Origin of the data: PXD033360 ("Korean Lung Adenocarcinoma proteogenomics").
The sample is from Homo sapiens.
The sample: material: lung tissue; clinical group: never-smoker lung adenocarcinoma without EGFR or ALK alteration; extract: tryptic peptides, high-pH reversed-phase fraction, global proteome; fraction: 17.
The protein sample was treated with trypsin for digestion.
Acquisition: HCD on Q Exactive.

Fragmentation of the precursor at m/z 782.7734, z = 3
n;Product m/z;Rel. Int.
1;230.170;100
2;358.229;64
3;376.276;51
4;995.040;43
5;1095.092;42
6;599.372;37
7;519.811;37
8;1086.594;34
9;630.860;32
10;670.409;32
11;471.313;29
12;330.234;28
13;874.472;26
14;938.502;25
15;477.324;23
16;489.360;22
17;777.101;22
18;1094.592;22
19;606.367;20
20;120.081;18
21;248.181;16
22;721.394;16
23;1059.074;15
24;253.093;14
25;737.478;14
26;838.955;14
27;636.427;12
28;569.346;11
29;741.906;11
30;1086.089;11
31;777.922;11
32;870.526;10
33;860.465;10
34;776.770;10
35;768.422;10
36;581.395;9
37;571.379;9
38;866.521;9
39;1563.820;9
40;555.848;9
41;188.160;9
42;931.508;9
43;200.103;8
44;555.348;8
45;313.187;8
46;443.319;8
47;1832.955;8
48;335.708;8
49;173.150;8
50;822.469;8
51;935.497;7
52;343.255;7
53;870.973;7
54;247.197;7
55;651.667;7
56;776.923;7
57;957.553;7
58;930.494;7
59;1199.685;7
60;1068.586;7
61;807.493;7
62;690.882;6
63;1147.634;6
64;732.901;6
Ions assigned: 376.28 y1, 477.32 y2, 606.37 y3, 721.39 y4, 1147.63 y8, 630.86 y9^2+, 1563.82 y12, 838.96 y13^2+, 874.47 y14^2+, 938.50 y15^2+, 995.04 y16^2+, 358.23 b1, 471.31 b2, 599.37 b3, 670.41 b4, 870.53 b6, 957.55 b7, 1086.59 b8, 1199.69 b9, 870.97 b14^2+, 935.50 b15^2+, 860.47 y5-17, 931.51 y6-17, 1068.59 b8-18, 330.23 a1, 443.32 a2, 571.38 a3, 776.77 parent-18^3+, 777.10 parent-17^3+, 200.10 QA internal, 313.19 LQA internal, 230.17 whole tag
Top hit: (tmt)-QLQALSSELAQARDETK(tmt)
Chance of being right: 99%
PTMs: a TMT 6/10/11-plex tag on the N-terminus and a TMT 6/10/11-plex tag on K17
Chemical formula: C94[13C]8H174N26[15N]2O34
Calculated monoisotopic mass: 2345.2956 Da
Bonds covered: 13 of 16
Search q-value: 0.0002
From protein: Radixin (RDX, P35241)
Protein's organism: Homo sapiens
Measured neutral mass: 2345.298 Da
Residues the ladder does not order: A10-R13